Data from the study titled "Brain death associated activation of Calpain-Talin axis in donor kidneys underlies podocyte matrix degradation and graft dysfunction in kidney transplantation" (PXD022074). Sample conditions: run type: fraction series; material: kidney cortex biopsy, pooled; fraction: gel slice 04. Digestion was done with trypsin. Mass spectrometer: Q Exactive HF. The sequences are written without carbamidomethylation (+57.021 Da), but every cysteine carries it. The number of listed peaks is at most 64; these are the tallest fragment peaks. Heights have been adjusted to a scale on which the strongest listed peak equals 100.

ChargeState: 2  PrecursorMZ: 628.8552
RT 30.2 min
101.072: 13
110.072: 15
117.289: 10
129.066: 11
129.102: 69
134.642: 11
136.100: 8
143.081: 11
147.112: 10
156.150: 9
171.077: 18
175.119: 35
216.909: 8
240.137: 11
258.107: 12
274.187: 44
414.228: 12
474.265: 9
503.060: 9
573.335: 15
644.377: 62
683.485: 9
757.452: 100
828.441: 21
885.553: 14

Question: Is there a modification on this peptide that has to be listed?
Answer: No modification to report.

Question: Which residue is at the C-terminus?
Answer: It is arginine (R).

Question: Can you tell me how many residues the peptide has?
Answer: The peptide has 12 residues.

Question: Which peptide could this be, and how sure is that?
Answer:
#1 GANEKLAVAEVR 90%

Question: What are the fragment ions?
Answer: 175.119 -> y1; 274.187 -> y2; 474.265 -> y4; 573.335 -> y5; 644.377 -> y6; 757.452 -> y7; 885.553 -> y8; 129.066 -> b2; 101.072 -> a2

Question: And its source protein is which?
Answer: Nucleoprotein TPR (TPR, P12270), residues 769 to 780.

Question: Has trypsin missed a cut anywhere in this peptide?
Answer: Yes; the enzyme missed 1, after K5.

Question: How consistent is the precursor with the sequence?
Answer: That is an error of +5.9 ppm, since the calculated m/z is 628.8515.

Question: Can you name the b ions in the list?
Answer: b2.